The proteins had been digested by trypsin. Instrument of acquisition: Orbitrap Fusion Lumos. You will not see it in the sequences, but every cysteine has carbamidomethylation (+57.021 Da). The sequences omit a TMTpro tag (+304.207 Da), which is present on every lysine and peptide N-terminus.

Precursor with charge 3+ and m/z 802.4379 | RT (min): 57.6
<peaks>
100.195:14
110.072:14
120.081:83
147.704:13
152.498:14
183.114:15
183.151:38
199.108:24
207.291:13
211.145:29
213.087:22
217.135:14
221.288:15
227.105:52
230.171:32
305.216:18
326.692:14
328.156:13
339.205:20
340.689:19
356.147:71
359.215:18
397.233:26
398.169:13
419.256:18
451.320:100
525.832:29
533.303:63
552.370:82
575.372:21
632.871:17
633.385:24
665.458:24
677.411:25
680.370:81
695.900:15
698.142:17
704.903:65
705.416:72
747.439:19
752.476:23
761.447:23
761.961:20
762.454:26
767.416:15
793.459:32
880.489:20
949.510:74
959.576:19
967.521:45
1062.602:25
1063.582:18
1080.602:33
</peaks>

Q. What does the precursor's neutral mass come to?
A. 2404.292 Da, where the mass equals 3 times (m/z − 1.00728).

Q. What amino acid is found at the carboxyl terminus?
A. Lysine, i.e. K.

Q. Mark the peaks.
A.
y1: 451.320
immonium F: 120.081
y2: 552.370
b3: 680.370
b6-H2O: 949.510
internal PEE: 356.147
b2: 533.303
internal PE: 227.105
b6: 967.521
internal LP-CO: 183.151
b7: 1080.602
b4: 793.459
internal LP: 211.145
b7-H2O: 1062.602
internal PE-CO: 199.108
y3: 665.458
y4: 752.476
b5: 880.489
intact tag: 305.216
b1: 419.256
b7-NH3: 1063.582

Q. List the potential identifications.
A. NNFLSSLPEEMSSLTK - 99%

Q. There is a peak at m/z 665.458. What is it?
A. mz=665.458; ion=y3; description=the last 3 residues (LTK), charge 1+

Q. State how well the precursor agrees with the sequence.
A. The theoretical m/z is 802.4341, which gives an error of +4.7 ppm.

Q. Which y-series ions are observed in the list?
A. y1, y2, y3 and y4.

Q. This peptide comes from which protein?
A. Leucine-rich repeat-containing protein 40 (Lrrc40, Q9CRC8), residues 481 to 496.